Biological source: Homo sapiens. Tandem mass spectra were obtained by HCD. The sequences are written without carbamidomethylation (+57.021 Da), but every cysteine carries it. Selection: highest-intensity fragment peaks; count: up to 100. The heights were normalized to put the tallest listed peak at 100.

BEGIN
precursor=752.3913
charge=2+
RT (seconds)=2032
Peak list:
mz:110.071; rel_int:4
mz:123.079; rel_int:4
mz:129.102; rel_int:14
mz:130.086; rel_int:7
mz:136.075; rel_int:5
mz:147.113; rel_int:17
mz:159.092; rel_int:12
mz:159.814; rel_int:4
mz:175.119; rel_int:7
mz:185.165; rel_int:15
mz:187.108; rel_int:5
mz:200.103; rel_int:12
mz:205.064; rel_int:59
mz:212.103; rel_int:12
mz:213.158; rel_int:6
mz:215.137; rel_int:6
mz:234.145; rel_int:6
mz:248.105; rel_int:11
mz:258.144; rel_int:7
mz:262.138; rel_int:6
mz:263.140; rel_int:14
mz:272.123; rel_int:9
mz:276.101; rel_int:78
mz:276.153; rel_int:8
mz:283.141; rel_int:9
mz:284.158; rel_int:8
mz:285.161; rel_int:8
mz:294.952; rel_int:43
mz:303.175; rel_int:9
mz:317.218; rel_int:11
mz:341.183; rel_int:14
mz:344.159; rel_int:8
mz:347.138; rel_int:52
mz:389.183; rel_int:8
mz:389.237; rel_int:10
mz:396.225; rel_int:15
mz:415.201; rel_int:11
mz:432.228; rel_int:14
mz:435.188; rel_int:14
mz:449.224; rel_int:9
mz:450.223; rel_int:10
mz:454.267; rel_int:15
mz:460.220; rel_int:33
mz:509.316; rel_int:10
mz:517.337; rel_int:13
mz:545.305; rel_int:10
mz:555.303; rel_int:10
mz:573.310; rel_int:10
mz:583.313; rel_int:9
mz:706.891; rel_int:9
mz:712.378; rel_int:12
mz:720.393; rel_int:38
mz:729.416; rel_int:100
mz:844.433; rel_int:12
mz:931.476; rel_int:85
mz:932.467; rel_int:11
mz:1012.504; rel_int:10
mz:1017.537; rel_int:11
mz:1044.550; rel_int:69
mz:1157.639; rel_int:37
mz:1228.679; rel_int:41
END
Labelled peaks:
| m/z | ion |
|---|---|
| 147.113 | y1 +K |
| 276.153 | y2 +E |
| 389.237 | y3 +I |
| 517.337 | y4 +K |
| 729.416 | y6 +PD |
| 844.433 | y7 +D |
| 931.476 | y8 +S |
| 1044.550 | y9 +L |
| 1157.639 | y10 +L |
| 1228.679 | y11 +A |
| 205.064 | b2 +M[+15.9949]G |
| 276.101 | b3 +A |
| 347.138 | b4 +A |
| 460.220 | b5 +L |
| 573.310 | b6 +L |
| 129.102 | y1-H2O |
| 130.086 | y1-NH3 |
| 258.144 | y2-H2O |
| 712.378 | y6-NH3 |
| 212.103 | b3-CH4SO |
| 283.141 | b4-CH4SO |
| 396.225 | b5-CH4SO |
| 555.303 | b6-H2O |
| 248.105 | a3 |
| 432.228 | a5 |
| 720.393 | prec-CH4SO²⁺ |
| 200.103 | int GAA |
| 341.183 | int PDK |
| 454.267 | int PDKI |
Shortlist:
1) M[+15.9949]GAALLSDPDKIEK (high, 99%)
Elemental formula: C64H110N16O23S
Theoretical neutral mass: 1502.7650 Da
Mass error: +2.0 ppm
Matched intensity: 72%
Bonds covered: 11 of 13
Source protein: tRNA-dihydrouridine(20) synthase [NAD(P)+]-like (DUS2, Q9NX74)
Location: 126-139
Species: Homo sapiens
Neutral mass: 1502.768 Da
Residues the ladder does not order: M1-G2, P9-D10